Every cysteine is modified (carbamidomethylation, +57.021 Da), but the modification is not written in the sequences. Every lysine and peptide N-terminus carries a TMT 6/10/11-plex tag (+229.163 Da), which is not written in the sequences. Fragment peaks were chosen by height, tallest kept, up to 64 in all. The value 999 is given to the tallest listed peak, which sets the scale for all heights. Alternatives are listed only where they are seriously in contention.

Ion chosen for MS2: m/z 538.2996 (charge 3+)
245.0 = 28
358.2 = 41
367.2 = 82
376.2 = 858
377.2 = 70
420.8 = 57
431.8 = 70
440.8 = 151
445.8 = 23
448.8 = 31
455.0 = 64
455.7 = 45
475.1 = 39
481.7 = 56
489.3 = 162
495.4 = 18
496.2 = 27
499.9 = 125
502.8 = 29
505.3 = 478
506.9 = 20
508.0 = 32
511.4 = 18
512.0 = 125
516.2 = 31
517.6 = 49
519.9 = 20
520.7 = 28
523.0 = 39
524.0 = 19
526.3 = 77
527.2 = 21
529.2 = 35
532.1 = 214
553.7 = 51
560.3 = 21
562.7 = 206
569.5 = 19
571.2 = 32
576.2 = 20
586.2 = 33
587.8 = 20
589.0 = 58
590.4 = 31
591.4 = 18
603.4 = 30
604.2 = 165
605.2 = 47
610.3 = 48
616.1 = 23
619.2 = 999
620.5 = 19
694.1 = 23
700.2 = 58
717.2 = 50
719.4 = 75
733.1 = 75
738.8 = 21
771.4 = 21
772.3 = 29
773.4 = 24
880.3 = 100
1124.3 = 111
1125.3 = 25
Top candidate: LSADTYEDLK [99%]
Elemental formula: C66[13C]8H119N13[15N]2O24
Calculated mass: 1611.8761 Da
Error: +0.5 ppm
Bond coverage: 6 of 9
Protein: C-Maf-inducing protein (Cmip, Q9D486)
Protein's organism: Mus musculus
Neutral mass: 1611.877 Da
Residues whose order the peaks leave open: L1-D4
Labelled peaks:
245.0 = 28 [n/a]
358.2 = 41 [n/a]
367.2 = 82 [y4++]
376.2 = 858 [y1]
377.2 = 70 [y1 13C]
420.8 = 57 [n/a]
431.8 = 70 [n/a]
440.8 = 151 [b6++]
445.8 = 23 [n/a]
448.8 = 31 [y5++]
455.0 = 64 [n/a]
455.7 = 45 [n/a]
475.1 = 39 [n/a]
481.7 = 56 [n/a]
489.3 = 162 [y2]
495.4 = 18 [n/a]
496.2 = 27 [n/a]
499.9 = 125 [n/a]
502.8 = 29 [n/a]
505.3 = 478 [b7++]
506.9 = 20 [n/a]
508.0 = 32 [n/a]
511.4 = 18 [n/a]
512.0 = 125 [n/a]
516.2 = 31 [n/a]
517.6 = 49 [n/a]
519.9 = 20 [n/a]
520.7 = 28 [n/a]
523.0 = 39 [n/a]
524.0 = 19 [n/a]
526.3 = 77 [n/a]
527.2 = 21 [n/a]
529.2 = 35 [n/a]
532.1 = 214 [precursor-H2O+++]
553.7 = 51 [n/a]
560.3 = 21 [n/a]
562.7 = 206 [b8++]
569.5 = 19 [n/a]
571.2 = 32 [n/a]
576.2 = 20 [n/a]
586.2 = 33 [y3-H2O]
587.8 = 20 [n/a]
589.0 = 58 [n/a]
590.4 = 31 [n/a]
591.4 = 18 [n/a]
603.4 = 30 [n/a]
604.2 = 165 [y3]
605.2 = 47 [y3 13C]
610.3 = 48 [n/a]
616.1 = 23 [b4]
619.2 = 999 [b9++]
620.5 = 19 [n/a]
694.1 = 23 [n/a]
700.2 = 58 [n/a]
717.2 = 50 [b5]
719.4 = 75 [n/a]
733.1 = 75 [n/a]
738.8 = 21 [n/a]
771.4 = 21 [n/a]
772.3 = 29 [n/a]
773.4 = 24 [n/a]
880.3 = 100 [b6]
1124.3 = 111 [b8]
1125.3 = 25 [b8 13C]

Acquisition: Sample from Mus musculus. Proteins were digested with trypsin. Fragmentation method: CID. Fragment masses are of low resolution, good to about 0.5 m/z.